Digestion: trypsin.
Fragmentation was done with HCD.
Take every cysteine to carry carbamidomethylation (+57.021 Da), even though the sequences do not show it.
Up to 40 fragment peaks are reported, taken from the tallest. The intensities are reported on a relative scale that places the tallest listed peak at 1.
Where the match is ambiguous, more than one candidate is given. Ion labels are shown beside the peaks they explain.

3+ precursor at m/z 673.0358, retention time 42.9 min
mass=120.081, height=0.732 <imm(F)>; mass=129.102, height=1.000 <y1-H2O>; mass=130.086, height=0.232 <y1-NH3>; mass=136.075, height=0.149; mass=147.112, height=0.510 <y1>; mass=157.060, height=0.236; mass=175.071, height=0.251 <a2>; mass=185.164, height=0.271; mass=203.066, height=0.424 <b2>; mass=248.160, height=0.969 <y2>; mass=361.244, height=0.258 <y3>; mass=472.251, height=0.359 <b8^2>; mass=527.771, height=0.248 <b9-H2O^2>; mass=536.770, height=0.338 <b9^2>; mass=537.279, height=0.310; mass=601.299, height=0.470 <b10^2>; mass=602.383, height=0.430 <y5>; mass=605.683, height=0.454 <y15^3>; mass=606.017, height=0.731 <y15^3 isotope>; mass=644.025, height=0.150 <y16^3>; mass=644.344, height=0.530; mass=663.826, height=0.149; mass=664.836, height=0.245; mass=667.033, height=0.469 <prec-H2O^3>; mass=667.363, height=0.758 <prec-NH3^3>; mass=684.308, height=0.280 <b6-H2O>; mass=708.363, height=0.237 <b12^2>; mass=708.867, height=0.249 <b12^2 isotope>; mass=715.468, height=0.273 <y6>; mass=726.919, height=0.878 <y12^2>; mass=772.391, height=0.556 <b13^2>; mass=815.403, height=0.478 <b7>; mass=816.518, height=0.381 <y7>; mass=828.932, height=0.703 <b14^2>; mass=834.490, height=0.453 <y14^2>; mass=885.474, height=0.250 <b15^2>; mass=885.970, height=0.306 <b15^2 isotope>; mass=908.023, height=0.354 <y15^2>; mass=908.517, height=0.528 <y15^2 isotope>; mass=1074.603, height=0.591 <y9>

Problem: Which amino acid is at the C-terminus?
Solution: Lysine [K].

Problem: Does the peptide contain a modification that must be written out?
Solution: No, none.

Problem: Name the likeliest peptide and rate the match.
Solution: SDFSKHLKEETIQIITK (99%)